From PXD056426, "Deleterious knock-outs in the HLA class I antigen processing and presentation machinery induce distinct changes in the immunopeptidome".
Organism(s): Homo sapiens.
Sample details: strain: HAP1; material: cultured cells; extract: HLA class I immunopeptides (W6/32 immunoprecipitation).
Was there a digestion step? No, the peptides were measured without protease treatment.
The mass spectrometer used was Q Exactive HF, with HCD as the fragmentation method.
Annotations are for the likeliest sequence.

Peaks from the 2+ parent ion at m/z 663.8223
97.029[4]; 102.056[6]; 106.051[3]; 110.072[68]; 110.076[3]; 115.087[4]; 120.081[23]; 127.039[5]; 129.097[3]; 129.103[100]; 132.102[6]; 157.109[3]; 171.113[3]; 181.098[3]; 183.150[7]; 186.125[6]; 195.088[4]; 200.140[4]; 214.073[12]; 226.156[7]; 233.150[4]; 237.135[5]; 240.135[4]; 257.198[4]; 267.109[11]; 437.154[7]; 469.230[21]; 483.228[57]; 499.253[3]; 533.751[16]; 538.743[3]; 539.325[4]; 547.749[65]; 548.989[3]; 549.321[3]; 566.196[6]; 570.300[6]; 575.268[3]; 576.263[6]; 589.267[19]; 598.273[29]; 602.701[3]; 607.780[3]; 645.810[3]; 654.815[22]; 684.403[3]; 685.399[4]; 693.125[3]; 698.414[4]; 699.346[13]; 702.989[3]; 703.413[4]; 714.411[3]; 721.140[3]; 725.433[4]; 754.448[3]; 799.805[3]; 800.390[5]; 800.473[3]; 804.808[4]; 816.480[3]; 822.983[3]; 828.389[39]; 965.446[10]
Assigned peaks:
* 102.056 = imm. E
* 110.072 = imm. H
* 132.102 = y1+
* 233.150 = y2+
* 267.109 = internal EH
* 483.228 = b8++
* 499.253 = y4+
* 538.743 = b9-H2O++
* 547.749 = b9++
* 570.300 = b5+
* 589.267 = b10-H2O++
* 598.273 = b10++
* 654.815 = precursor-H2O++
* 699.346 = b6+
* 800.390 = a7+
* 828.389 = b7+
* 965.446 = b8+
Ranking:
1. REQGVEEHETL (confident, 99%)
Mods: none
Formula: C54H87N17O22
Calculated mass: 1325.6212 Da
Precursor mass error: +6.7 ppm
Intensity explained: 52%
Backbone bonds with an ion: 6 of 10
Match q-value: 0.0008
Taxon: Homo sapiens
Measured neutral mass: 1325.630 Da